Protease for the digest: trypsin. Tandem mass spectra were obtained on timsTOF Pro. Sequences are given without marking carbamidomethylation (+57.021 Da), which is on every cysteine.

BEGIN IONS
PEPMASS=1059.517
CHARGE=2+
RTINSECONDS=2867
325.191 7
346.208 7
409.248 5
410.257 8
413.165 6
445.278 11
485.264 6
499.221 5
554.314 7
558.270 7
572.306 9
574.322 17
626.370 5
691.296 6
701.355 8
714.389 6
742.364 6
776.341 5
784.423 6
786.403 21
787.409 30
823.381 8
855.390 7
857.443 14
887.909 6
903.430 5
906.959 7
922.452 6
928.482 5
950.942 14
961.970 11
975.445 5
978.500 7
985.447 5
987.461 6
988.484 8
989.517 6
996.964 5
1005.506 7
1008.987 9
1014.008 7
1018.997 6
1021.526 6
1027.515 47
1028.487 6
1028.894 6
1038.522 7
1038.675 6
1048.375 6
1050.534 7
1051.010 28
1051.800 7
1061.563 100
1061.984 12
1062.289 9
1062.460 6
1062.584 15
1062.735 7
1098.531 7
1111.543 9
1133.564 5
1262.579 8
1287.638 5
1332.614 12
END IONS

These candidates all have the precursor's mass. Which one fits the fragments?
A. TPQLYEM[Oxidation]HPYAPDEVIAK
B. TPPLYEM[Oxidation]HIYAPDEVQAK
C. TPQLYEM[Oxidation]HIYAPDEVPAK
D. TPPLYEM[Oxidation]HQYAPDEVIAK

B, TPPLYEM[Oxidation]HIYAPDEVQAK. Matched b and y ion counts: 3 for A, 15 for B, 2 for C and 9 for D.

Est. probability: 99%
What each peak is:
346.208	y3
409.248	b4
413.165	APDE internal
445.278	y4
572.306	b5
574.322	y5
701.355	b6
786.403	y7
855.390	y14 2+
857.443	y8
903.430	y15-NH3 2+
950.942	b16 2+
985.447	b8
1008.987	y17 2+
1027.515	precursor-CH4SO 2+
1051.010	precursor-NH3 2+
1098.531	b9
1133.564	y10
1332.614	b11